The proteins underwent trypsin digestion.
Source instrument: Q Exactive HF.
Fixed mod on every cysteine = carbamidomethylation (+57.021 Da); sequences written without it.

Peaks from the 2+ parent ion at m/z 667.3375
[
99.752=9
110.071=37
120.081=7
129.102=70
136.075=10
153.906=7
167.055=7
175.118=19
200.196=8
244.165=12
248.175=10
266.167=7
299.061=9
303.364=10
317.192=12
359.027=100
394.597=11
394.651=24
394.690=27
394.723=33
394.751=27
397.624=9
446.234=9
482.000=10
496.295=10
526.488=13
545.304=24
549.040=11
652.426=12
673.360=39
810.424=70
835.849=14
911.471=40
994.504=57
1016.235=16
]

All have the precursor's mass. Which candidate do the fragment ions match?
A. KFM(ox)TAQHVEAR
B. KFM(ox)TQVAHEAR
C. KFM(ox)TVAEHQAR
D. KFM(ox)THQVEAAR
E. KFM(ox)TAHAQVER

The answer is KFM(ox)THQVEAAR, option D.

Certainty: almost certain, 99%
Fragment matches: imm H = 110.071, imm F = 120.081, y1 = 175.118, a2 = 248.175, y3 = 317.192, y4 = 446.234, y5 = 545.304, y6 = 673.360, y7 = 810.424, y8 = 911.471, y9-CH4SO = 994.504